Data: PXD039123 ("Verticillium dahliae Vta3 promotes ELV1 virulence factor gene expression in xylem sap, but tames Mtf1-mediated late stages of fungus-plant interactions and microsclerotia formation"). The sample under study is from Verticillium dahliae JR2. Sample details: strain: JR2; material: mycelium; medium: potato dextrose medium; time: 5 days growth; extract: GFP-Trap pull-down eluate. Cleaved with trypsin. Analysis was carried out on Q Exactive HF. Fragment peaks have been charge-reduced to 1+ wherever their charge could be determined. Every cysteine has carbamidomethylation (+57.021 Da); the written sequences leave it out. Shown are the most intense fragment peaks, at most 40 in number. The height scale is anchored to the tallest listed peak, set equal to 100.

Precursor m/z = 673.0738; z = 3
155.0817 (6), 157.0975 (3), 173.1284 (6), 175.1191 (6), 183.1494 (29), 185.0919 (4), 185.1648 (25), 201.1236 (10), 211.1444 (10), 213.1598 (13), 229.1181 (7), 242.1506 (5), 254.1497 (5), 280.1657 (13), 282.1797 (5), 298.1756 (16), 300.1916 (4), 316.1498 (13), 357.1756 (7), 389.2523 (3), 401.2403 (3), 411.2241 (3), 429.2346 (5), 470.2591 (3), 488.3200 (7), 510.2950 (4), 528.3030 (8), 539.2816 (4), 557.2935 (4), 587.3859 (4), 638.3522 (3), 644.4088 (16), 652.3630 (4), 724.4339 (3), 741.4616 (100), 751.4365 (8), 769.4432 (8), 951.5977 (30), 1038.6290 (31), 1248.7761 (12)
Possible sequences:
- IVSIDLQPISPLPGVVTLR (0.99)
Chemical formula: C93H161N23O26 | Theoretical neutral mass: 2016.1983 Da | Intensity explained: 95% | Cleavages seen: 12 of 18 | Neutral mass: 2016.200 Da
Ions assigned: y7 741.4616 | y10 1038.6290 | y9 951.5977 | internal-PI-CO 183.1494 | a2 185.1648 | y6 644.4088 | internal-PIS 298.1756 | internal-SID 316.1498 | internal-PIS-H2O 280.1657 | b2 213.1598 | y12 1248.7761 | internal-SI 201.1236 | internal-PI 211.1444 | b7 769.4432 | b7-H2O 751.4365 | b5 528.3030 | internal-ID 229.1181 | internal-DLQ 357.1756 | y4 488.3200 | internal-PG 155.0817 | y1 175.1191 | internal-SI-CO 173.1284 | internal-LQ 242.1506 | internal-PGV 254.1497 | b3-H2O 282.1797 | internal-SIDL 429.2346 | y5 587.3859 | internal-SP 185.0919 | b5-H2O 510.2950 | b3 300.1916 | internal-IDLQ 470.2591 | y3 389.2523 | y7-NH3 724.4339 | internal-GV 157.0975